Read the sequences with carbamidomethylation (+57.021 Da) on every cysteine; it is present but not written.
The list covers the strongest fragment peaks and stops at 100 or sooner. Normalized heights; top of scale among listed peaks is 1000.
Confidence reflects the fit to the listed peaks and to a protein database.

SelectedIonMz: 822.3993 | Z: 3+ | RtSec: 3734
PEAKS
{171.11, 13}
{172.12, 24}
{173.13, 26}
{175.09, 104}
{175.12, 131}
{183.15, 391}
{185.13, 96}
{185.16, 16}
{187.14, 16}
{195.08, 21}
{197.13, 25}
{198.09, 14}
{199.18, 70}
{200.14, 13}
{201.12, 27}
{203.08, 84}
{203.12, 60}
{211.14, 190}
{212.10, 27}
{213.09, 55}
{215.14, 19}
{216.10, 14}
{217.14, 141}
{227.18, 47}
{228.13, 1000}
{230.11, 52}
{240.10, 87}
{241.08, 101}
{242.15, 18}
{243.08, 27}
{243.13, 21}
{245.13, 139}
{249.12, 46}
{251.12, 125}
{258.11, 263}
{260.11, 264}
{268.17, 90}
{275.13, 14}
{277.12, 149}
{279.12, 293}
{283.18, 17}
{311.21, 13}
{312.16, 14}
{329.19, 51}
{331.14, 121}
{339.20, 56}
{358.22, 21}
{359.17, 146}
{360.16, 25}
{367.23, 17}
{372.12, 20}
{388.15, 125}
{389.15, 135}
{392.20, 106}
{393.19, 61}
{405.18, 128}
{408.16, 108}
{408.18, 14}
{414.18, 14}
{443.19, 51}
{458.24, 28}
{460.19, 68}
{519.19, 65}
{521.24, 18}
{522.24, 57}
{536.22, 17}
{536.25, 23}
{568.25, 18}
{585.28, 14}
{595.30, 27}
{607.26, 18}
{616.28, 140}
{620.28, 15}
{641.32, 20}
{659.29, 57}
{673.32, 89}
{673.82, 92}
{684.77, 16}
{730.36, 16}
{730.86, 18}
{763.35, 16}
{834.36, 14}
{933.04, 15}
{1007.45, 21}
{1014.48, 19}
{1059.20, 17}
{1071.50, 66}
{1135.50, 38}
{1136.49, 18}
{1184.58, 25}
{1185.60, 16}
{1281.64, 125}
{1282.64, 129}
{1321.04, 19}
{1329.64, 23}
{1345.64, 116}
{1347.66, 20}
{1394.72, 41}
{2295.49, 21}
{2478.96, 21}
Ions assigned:
m/z 175.12: y1
m/z 198.09: int. GAS-H2O
m/z 200.14: a2
m/z 216.10: int. GAS
m/z 228.13: b2
m/z 242.15: int. IGA
m/z 268.17: int. PIG
m/z 329.19: y3-CH4SO
m/z 331.14: int. AMQ
m/z 339.20: int. PIGA
m/z 358.22: int. MIL
m/z 359.17: b3
m/z 389.15: int. MQE
m/z 392.20: int. FMI
m/z 393.19: y3
m/z 405.18: int. QEF
m/z 408.16: int. EFM
m/z 414.18: int. FHE
m/z 458.24: y4-CH4SO
m/z 460.19: int. AMQE
m/z 521.24: int. EFMI
m/z 522.24: y4
m/z 536.22: int. MQEF
m/z 536.25: y10-CH4SO++
m/z 568.25: y10++
m/z 595.30: y5-CH4SO
m/z 616.28: b5
m/z 641.32: y12-CH4SO++
m/z 659.29: y5
m/z 673.32: y12++
m/z 673.82: y12++ M+1
m/z 763.35: b6
m/z 1014.48: y9-CH4SO
m/z 1071.50: y10-CH4SO
m/z 1135.50: y10
m/z 1184.58: y11-CH4SO
m/z 1281.64: y12-CH4SO
m/z 1282.64: y12-CH4SO M+1
m/z 1345.64: y12
m/z 1394.72: y13-CH4SO
Best candidate: [+43.0058]-LAMQEFMILPIGASNFHEAM[+15.9949]R
Confidence: strong, 90%
Formula: C108H169N29O31S3
Monoisotopic mass: 2464.1701 Da
Share of listed intensity explained: 48%
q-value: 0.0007
Neutral mass: 2464.176 Da

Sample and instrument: Enzymatic digestion was performed using trypsin. Peptides were fragmented with HCD and the spectra were recorded on Q Exactive.